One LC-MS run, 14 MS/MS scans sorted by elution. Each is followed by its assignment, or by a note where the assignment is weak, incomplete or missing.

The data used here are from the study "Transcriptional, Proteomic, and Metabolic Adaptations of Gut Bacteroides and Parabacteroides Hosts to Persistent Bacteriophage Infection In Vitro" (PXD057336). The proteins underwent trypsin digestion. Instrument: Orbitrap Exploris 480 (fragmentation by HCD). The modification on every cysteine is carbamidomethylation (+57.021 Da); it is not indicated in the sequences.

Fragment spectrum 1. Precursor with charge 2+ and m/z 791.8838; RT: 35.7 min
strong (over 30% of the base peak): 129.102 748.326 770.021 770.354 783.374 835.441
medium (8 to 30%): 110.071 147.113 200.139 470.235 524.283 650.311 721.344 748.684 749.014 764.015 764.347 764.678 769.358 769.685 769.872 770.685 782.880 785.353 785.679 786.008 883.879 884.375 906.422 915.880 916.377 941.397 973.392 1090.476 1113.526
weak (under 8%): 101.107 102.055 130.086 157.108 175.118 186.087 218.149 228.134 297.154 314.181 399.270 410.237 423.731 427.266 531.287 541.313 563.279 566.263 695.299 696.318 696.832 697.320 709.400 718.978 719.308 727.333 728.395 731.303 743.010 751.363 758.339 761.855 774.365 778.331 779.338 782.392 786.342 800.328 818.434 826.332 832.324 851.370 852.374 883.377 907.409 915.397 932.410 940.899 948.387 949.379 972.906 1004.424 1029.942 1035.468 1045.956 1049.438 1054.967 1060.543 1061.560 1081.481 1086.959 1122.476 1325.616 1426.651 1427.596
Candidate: RTPDYDPNAKYSR (0.90)
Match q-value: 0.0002
Fragment assignments: 175.12 -> y1, 835.44 -> y7, 1113.53 -> y9, 1325.62 -> y11, 1426.65 -> y12, 470.24 -> b4, 748.33 -> b6, 157.11 -> y1-H2O, 731.30 -> b6-NH3, 696.32 -> b12-NH3++, 782.88 -> precursor-H2O++, 783.37 -> precursor-NH3++, 101.11 -> K immonium
Further peaks fit a co-eluting peptide: KANINPAHVDSEDHM(+15.99)ESNM(+15.99)AK, 3+, precursor 790.69. Ions: 147.11 -> y1, 200.14 -> b2, 218.15 -> y2, 314.18 -> b3, 427.27 -> b4, 566.26 -> y5, 695.30 -> y6, 709.40 -> b7

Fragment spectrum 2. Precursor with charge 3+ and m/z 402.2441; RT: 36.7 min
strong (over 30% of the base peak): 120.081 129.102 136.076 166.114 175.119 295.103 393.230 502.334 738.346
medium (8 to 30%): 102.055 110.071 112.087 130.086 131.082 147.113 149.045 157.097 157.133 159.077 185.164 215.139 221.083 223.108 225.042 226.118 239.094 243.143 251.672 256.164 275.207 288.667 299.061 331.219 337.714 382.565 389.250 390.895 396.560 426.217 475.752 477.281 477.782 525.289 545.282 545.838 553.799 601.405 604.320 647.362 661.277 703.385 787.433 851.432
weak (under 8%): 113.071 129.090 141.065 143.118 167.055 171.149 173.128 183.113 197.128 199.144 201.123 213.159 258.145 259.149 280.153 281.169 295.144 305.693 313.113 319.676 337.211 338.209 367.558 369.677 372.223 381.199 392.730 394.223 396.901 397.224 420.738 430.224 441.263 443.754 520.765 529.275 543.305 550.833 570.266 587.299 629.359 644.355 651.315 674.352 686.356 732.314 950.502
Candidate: NGRLYVINKK (0.99)
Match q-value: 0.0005 | Organism: Bacteroides thetaiotaomicron
Fragment assignments: 147.11 -> y1, 275.21 -> y2, 389.25 -> y3, 502.33 -> y4, 251.67 -> y4++, 601.41 -> y5, 545.84 -> y9++, 441.26 -> b4, 604.32 -> b5, 703.39 -> b6, 129.10 -> y1-H2O, 130.09 -> y1-NH3, 372.22 -> y3-NH3, 587.30 -> b5-NH3, 686.36 -> b6-NH3, 396.56 -> precursor-NH3+++, 112.09 -> R-NH3 immonium, 136.08 -> Y immonium
Further peaks fit a co-eluting peptide: TGVVLSNKM(+15.99)DK, 3+, precursor 403.22. Ions: 159.08 -> b2, 258.15 -> b3, 651.32 -> y5, 738.35 -> y6, 851.43 -> y7, 950.50 -> y8

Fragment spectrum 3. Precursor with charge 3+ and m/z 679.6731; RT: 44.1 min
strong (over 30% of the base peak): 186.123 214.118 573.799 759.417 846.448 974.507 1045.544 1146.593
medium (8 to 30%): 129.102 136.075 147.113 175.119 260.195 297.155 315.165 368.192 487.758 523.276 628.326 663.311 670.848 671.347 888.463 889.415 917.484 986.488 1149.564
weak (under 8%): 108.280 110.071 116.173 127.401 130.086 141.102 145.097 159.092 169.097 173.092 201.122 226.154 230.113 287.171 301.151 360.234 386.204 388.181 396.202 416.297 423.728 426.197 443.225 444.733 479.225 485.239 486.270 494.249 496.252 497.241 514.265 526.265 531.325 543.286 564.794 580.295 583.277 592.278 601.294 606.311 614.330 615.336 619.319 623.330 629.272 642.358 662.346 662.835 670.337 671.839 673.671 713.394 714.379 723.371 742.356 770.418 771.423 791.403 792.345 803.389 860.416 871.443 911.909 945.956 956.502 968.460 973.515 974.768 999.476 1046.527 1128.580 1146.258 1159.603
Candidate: ITRGDVAGTDYPKACGDLK (0.99)
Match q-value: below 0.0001
Fragment assignments: 147.11 -> y1, 260.20 -> y2, 592.28 -> y5, 663.31 -> y6, 791.40 -> y7, 396.20 -> y7++, 888.46 -> y8, 444.73 -> y8++, 526.27 -> y9++, 186.12 -> b3++, 543.29 -> b5, 642.36 -> b6, 713.39 -> b7, 770.42 -> b8, 986.49 -> b10, 1149.56 -> b11, 723.37 -> b14++, 803.39 -> b15++, 889.42 -> b17++, 945.96 -> b18++, 129.10 -> y1-H2O, 130.09 -> y1-NH3, 871.44 -> y8-NH3, 485.24 -> b10-NH3++, 714.38 -> b14-H2O++, 673.67 -> precursor-H2O+++, 230.11 -> internal-AGT, 629.27 -> internal-PKACGD, 136.08 -> Y immonium
Further peaks fit a co-eluting peptide: NVTAGASPMDIKR, 2+, precursor 680.35. Ions: 175.12 -> y1, 214.12 -> b2, 315.17 -> b3, 386.20 -> b4, 416.30 -> y3, 443.23 -> b5, 514.27 -> b6, 531.33 -> y4, 601.29 -> b7, 759.42 -> y6, 846.45 -> y7, 917.48 -> y8, 974.51 -> y9, 1045.54 -> y10, 1146.59 -> y11

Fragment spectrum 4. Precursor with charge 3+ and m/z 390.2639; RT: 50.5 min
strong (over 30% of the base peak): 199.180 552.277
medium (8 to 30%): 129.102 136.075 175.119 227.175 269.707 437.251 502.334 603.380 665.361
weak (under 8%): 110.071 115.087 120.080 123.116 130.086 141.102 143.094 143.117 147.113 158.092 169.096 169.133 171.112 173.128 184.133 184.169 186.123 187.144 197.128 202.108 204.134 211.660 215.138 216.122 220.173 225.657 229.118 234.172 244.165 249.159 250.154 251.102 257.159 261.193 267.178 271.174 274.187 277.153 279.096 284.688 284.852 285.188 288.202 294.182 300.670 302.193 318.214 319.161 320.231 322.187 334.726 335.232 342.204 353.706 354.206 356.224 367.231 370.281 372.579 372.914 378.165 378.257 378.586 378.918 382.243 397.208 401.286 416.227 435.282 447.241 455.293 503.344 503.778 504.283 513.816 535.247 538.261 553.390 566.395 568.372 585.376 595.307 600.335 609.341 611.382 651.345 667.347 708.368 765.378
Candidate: KKLPVTTLLR (0.90)
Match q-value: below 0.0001
Fragment assignments: 175.12 -> y1, 288.20 -> y2, 401.29 -> y3, 502.33 -> y4, 603.38 -> y5, 302.19 -> y5++, 129.10 -> b2++, 370.28 -> b3, 234.17 -> b4++, 566.40 -> b5, 158.09 -> y1-NH3, 271.17 -> y2-NH3, 585.38 -> y5-H2O, 225.66 -> b4-NH3++

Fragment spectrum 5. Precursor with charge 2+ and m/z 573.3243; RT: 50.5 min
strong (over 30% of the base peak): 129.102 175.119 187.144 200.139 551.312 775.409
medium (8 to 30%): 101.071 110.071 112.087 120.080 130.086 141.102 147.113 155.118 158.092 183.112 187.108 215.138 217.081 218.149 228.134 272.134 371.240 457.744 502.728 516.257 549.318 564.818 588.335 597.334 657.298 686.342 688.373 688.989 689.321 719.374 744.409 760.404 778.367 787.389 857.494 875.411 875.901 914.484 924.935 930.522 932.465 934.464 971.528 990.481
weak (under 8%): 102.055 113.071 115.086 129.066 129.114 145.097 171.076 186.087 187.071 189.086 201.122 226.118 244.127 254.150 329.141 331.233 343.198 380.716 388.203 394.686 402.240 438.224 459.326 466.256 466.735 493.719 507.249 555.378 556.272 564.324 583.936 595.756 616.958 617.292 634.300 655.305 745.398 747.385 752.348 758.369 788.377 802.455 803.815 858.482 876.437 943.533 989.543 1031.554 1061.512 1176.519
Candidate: TIRPEFLNR (0.99)
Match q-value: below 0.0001
Fragment assignments: 175.12 -> y1, 402.24 -> y3, 549.32 -> y4, 775.41 -> y6, 388.20 -> y6++, 466.26 -> y7++, 215.14 -> b2, 371.24 -> b3, 597.33 -> b5, 744.41 -> b6, 857.49 -> b7, 971.53 -> b8, 158.09 -> y1-NH3, 272.13 -> y2-NH3, 758.37 -> y6-NH3, 914.48 -> y7-NH3, 457.74 -> y7-NH3++, 187.14 -> a2, 943.53 -> a8, 564.32 -> precursor-H2O++, 564.82 -> precursor-NH3++, 102.06 -> E immonium, 112.09 -> R-NH3 immonium, 120.08 -> F immonium, 129.11 -> R immonium

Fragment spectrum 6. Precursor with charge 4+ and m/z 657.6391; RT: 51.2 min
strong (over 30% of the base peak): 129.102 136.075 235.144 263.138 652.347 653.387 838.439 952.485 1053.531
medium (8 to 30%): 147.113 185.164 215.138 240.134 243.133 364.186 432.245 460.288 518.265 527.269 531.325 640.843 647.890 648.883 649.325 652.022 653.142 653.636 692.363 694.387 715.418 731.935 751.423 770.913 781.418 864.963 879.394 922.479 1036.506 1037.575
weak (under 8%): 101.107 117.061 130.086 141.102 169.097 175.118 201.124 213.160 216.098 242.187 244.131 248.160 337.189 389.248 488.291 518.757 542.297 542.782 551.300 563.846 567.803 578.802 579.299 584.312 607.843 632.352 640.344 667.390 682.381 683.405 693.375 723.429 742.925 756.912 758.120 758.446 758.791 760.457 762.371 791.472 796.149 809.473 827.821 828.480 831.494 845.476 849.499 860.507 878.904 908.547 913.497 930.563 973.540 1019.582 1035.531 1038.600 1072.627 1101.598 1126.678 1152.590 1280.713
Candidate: EILKPEVVEKPAPAPVVAKEEVKK (0.99)
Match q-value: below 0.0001 | Organism: Bacteroides intestinalis
Fragment assignments: 147.11 -> y1, 632.35 -> y5, 760.46 -> y6, 831.49 -> y7, 930.56 -> y8, 1126.68 -> y10, 563.85 -> y10++, 647.89 -> y12++, 683.41 -> y13++, 731.94 -> y14++, 488.29 -> y14+++, 860.51 -> y16++, 1072.63 -> y20++, 715.42 -> y20+++, 758.12 -> y21+++, 243.13 -> b2, 809.47 -> b7, 908.55 -> b8, 1037.58 -> b9, 667.39 -> b12++, 751.42 -> b14++, 849.50 -> b16++, 827.82 -> b23+++, 129.10 -> y1-H2O, 130.09 -> y1-NH3, 723.43 -> y14-NH3++, 693.38 -> b6-NH3, 791.47 -> b7-H2O, 1019.58 -> b9-H2O, 742.93 -> b14-NH3++, 215.14 -> a2, 653.14 -> precursor-H2O++++, 653.39 -> precursor-NH3++++, 240.13 -> internal-APA, 337.19 -> internal-PAPA, 682.38 -> internal-PEVVEK, 101.11 -> K immonium, 653.64 -> precursor-NH3++++ isotope
Further peaks fit a co-eluting peptide: YVTNGSYAATLR, 2+, precursor 658.33. Ions: 175.12 -> y1, 263.14 -> b2, 364.19 -> b3, 389.25 -> y3, 460.29 -> y4, 531.33 -> y5, 694.39 -> y6, 781.42 -> y7, 838.44 -> y8, 952.49 -> y9, 1053.53 -> y10

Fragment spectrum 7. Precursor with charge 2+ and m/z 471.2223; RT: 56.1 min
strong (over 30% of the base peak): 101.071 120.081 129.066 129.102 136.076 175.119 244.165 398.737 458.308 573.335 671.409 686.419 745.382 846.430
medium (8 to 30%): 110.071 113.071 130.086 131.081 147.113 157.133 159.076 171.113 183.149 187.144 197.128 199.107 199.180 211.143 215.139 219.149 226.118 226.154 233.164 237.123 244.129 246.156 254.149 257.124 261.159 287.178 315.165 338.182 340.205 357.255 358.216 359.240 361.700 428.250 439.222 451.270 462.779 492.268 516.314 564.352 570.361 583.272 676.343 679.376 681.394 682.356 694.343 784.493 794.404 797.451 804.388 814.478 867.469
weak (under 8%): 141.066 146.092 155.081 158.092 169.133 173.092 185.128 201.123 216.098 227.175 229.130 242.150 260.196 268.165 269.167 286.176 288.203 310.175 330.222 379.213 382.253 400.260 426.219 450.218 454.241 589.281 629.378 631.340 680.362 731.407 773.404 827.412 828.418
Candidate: M(+15.99)DDLIYR (0.90)
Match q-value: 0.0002
Fragment assignments: 175.12 -> y1, 338.18 -> y2, 451.27 -> y3, 564.35 -> y4, 679.38 -> y5, 794.40 -> y6, 158.09 -> y1-NH3, 439.22 -> precursor-CH4SO++, 136.08 -> Y immonium
Further peaks fit a co-eluting peptide: GAQLDVLAR, 2+, precursor 471.77. Ions: 129.07 -> b2, 246.16 -> y2, 257.12 -> b3, 359.24 -> y3, 458.31 -> y4, 573.34 -> y5, 686.42 -> y6, 814.48 -> y7

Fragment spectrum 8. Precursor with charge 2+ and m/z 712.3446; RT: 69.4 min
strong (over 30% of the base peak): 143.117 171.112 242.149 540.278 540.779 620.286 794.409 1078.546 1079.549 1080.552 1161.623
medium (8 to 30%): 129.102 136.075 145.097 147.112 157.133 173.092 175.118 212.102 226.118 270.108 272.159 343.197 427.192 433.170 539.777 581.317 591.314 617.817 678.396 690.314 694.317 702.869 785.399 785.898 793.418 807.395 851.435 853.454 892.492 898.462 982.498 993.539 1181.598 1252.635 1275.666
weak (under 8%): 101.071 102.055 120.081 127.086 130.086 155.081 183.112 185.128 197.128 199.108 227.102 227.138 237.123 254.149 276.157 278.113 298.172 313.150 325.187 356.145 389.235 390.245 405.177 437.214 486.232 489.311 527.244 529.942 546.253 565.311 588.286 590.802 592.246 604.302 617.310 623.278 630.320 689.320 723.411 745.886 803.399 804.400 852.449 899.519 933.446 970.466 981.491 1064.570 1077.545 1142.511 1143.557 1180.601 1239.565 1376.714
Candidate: ALPGDYIATM(+15.99)EAR (0.90)
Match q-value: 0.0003 | Organism: Bacteroides intestinalis
Fragment assignments: 175.12 -> y1, 623.28 -> y5, 694.32 -> y6, 807.40 -> y7, 970.47 -> y8, 1142.51 -> y10, 1239.57 -> y11, 620.29 -> y11++, 185.13 -> b2, 630.32 -> y6-CH4SO, 588.29 -> y11-CH4SO++, 157.13 -> a2, 102.06 -> E immonium, 136.08 -> Y immonium
Further peaks fit a co-eluting peptide: IGTYNPNTNPATVDLKFDR, 3+, precursor 712.69. Ions: 171.11 -> b2, 272.16 -> b3, 437.21 -> y3, 565.31 -> y4, 678.40 -> y5, 793.42 -> y6, 892.49 -> y7, 993.54 -> y8, 1064.57 -> y9, 1161.62 -> y10, 1275.67 -> y11, 1376.71 -> y12

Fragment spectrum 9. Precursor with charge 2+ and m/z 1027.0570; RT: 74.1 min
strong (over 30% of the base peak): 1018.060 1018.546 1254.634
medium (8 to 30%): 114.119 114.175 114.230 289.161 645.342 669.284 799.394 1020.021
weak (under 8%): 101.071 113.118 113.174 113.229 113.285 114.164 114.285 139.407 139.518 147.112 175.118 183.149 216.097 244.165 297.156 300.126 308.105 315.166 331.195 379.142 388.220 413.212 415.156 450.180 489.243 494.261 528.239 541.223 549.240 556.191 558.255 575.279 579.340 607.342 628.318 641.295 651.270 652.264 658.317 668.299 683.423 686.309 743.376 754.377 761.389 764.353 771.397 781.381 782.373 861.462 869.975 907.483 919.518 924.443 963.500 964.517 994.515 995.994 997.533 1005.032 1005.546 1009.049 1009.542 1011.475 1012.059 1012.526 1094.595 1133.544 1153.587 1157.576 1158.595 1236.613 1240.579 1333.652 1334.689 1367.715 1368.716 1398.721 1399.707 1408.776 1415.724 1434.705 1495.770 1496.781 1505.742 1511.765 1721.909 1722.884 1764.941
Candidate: QSVPILGTSPISIDRAENR (0.45); or QSVPILGTSPLSIDRAENR (0.45)
Leucine and isoleucine cannot be told apart here.
Fragment assignments under the best match: 175.12 -> y1, 289.16 -> y2, 489.24 -> y4, 645.34 -> y5, 1415.72 -> y13, 869.98 -> y16++, 919.52 -> y17++, 216.10 -> b2, 315.17 -> b3, 1408.78 -> b14, 1764.94 -> b17, 628.32 -> y5-NH3, 1153.59 -> y10-NH3, 1511.77 -> y14-NH3, 1721.91 -> y16-NH3, 861.46 -> y16-NH3++, 297.16 -> b3-H2O, 963.50 -> b10-NH3, 101.07 -> a1, 1018.06 -> precursor-H2O++, 1018.55 -> precursor-NH3++

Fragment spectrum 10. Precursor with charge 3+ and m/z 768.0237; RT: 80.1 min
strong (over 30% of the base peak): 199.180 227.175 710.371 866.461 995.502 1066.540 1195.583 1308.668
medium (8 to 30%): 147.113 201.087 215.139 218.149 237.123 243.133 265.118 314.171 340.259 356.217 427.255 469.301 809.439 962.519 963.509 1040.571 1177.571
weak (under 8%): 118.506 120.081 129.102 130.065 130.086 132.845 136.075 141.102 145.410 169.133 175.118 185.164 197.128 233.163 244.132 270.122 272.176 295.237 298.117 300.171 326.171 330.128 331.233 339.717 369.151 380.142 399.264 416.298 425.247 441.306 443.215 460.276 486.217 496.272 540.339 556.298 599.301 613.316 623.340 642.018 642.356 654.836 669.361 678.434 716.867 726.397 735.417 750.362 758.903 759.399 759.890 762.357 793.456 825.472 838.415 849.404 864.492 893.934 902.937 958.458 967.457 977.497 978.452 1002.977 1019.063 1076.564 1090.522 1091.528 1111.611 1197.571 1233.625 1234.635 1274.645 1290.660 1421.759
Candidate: (-17.03)-QWAEENEHACSLADYVIKR (0.90)
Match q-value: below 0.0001
Fragment assignments: 175.12 -> y1, 416.30 -> y3, 678.43 -> y5, 339.72 -> y5++, 793.46 -> y6, 864.49 -> y7, 716.87 -> y12++, 838.42 -> y14++, 902.94 -> y15++, 967.46 -> y16++, 1002.98 -> y17++, 298.12 -> b2, 369.15 -> b3, 893.93 -> y15-H2O++, 958.46 -> y16-H2O++, 270.12 -> a2, 136.08 -> Y immonium
Further peaks fit a co-eluting peptide: IIIEAEGVSYEIAK, 2+, precursor 767.92. Ions: 147.11 -> y1, 218.15 -> y2, 227.18 -> b2, 331.23 -> y3, 340.26 -> b3, 460.28 -> y4, 469.30 -> b4, 540.34 -> b5, 623.34 -> y5, 710.37 -> y6, 809.44 -> y7, 825.47 -> b8, 866.46 -> y8, 995.50 -> y9, 1066.54 -> y10, 1195.58 -> y11, 1308.67 -> y12, 1421.76 -> y13

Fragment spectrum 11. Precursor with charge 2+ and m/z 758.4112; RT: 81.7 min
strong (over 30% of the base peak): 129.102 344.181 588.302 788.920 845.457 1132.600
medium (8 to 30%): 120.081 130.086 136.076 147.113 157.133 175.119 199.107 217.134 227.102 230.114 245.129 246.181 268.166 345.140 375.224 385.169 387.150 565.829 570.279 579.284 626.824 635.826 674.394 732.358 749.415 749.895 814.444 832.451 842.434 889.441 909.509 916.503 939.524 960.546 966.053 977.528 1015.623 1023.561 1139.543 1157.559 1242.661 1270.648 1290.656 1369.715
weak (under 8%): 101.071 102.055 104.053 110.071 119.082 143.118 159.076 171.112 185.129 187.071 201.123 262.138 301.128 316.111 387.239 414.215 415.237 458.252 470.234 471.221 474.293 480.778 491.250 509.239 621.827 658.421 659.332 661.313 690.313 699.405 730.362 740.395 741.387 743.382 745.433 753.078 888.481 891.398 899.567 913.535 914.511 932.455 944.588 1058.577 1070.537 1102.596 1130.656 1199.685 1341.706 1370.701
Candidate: LGM(+15.99)NGQQIALVLDK (0.85)
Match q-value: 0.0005
Fragment assignments: 147.11 -> y1, 262.14 -> y2, 375.22 -> y3, 474.29 -> y4, 658.42 -> y6, 899.57 -> y8, 171.11 -> b2, 1369.72 -> b13, 129.10 -> y1-H2O, 130.09 -> y1-NH3, 143.12 -> a2, 749.42 -> precursor-H2O++, 749.90 -> precursor-NH3++, 101.07 -> Q immonium, 104.05 -> M immonium
Further peaks fit a co-eluting peptide: TQDIKLPSFDGLKSENIITR, 3+, precursor 759.08. Ions: 175.12 -> y1, 230.11 -> b2, 345.14 -> b3, 699.41 -> b6, 832.45 -> y7, 960.55 -> y8, 1130.66 -> y10

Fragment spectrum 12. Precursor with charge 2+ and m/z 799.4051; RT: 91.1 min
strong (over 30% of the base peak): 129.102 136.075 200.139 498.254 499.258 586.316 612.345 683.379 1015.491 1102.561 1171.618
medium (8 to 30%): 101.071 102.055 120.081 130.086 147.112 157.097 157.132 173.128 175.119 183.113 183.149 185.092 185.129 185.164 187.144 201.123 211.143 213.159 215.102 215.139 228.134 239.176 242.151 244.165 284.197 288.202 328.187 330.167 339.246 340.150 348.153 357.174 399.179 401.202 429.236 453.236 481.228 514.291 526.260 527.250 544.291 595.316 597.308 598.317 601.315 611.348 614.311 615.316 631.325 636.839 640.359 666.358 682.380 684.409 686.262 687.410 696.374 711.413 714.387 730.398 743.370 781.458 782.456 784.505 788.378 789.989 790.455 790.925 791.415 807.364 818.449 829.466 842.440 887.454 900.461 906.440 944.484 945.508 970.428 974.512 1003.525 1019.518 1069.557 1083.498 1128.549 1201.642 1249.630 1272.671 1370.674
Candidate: QVELIDVYNDYVK (0.70); or SIEAIIYSM(+15.99)TPAER at M+1 (0.10)
Different peptides fit this precursor.
Fragment assignments under the best match: 147.11 -> y1, 900.46 -> y7, 1015.49 -> y8, 1128.55 -> y9, 1370.67 -> y11, 228.13 -> b2, 357.17 -> b3, 129.10 -> y1-H2O, 130.09 -> y1-NH3, 340.15 -> b3-NH3, 453.24 -> b4-NH3, 101.07 -> a1, 200.14 -> a2, 102.06 -> E immonium, 136.08 -> Y immonium

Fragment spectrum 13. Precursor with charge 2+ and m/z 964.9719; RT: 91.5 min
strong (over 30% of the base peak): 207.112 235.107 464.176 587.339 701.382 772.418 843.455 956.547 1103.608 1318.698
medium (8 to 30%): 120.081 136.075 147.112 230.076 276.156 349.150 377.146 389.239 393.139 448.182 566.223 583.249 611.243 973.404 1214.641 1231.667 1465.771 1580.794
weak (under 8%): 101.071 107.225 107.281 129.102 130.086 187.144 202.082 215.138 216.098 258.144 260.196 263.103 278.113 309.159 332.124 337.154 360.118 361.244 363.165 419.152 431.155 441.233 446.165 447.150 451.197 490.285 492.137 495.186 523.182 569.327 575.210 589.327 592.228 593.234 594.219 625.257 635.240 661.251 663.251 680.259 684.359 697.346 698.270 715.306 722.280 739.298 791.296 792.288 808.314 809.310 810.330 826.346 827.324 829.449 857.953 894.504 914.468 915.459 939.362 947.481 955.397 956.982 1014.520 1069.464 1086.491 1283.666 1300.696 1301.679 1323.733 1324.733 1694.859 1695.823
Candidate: AYNDFSQFIAANPTLEK (0.99)
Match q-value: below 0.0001
Fragment assignments: 147.11 -> y1, 276.16 -> y2, 389.24 -> y3, 490.29 -> y4, 587.34 -> y5, 701.38 -> y6, 772.42 -> y7, 843.46 -> y8, 956.55 -> y9, 1103.61 -> y10, 1231.67 -> y11, 1318.70 -> y12, 1465.77 -> y13, 1580.79 -> y14, 235.11 -> b2, 349.15 -> b3, 464.18 -> b4, 611.24 -> b5, 973.40 -> b8, 1086.49 -> b9, 129.10 -> y1-H2O, 130.09 -> y1-NH3, 258.14 -> y2-H2O, 569.33 -> y5-H2O, 684.36 -> y6-NH3, 1214.64 -> y11-NH3, 1300.70 -> y12-H2O, 1301.68 -> y12-NH3, 332.12 -> b3-NH3, 446.17 -> b4-H2O, 447.15 -> b4-NH3, 593.23 -> b5-H2O, 594.22 -> b5-NH3, 809.31 -> b7-NH3, 955.40 -> b8-H2O, 1069.46 -> b9-NH3, 207.11 -> a2, 583.25 -> a5, 187.14 -> internal-TL-CO, 202.08 -> internal-ND-CO, 215.14 -> internal-TL, 216.10 -> internal-SQ, 230.08 -> internal-ND, 263.10 -> internal-DF, 278.11 -> internal-YN, 363.17 -> internal-FSQ, 377.15 -> internal-NDF, 393.14 -> internal-YND, 441.23 -> internal-PTLE, 101.07 -> Q immonium, 120.08 -> F immonium, 136.08 -> Y immonium

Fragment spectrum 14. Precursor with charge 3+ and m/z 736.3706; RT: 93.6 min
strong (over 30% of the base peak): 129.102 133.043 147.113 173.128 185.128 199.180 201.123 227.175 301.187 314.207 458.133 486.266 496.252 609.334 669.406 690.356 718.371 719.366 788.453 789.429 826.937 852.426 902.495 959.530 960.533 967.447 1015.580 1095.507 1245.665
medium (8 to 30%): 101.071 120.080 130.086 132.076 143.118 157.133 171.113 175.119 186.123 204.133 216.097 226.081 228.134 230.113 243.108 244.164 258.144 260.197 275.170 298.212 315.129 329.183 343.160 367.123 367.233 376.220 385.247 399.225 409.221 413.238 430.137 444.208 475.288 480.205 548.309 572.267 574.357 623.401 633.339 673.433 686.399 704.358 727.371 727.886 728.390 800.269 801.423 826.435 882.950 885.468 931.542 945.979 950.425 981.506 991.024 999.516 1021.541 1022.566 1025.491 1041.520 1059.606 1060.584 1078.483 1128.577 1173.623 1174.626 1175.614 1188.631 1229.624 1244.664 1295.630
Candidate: SLLALNGDQSLQDNELSSFR (0.99)
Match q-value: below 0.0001
Fragment assignments: 175.12 -> y1, 409.22 -> y3, 496.25 -> y4, 609.33 -> y5, 852.43 -> y7, 967.45 -> y8, 1095.51 -> y9, 1295.63 -> y11, 201.12 -> b2, 314.21 -> b3, 385.25 -> b4, 669.41 -> b7, 999.52 -> b10, 950.43 -> y8-NH3, 1078.48 -> y9-NH3, 367.23 -> b4-H2O, 981.51 -> b10-H2O, 173.13 -> a2, 329.18 -> internal-QSL, 444.21 -> internal-DQSL, 101.07 -> Q immonium, 120.08 -> F immonium
Further peaks fit a co-eluting peptide: LLADVGLVGFPNAGK, 2+, precursor 735.92. Ions: 147.11 -> y1, 204.13 -> y2, 227.18 -> b2, 275.17 -> y3, 298.21 -> b3, 413.24 -> b4, 486.27 -> y5, 633.34 -> y6, 690.36 -> y7, 789.43 -> y8, 959.53 -> y10, 1173.62 -> y12, 1244.66 -> y13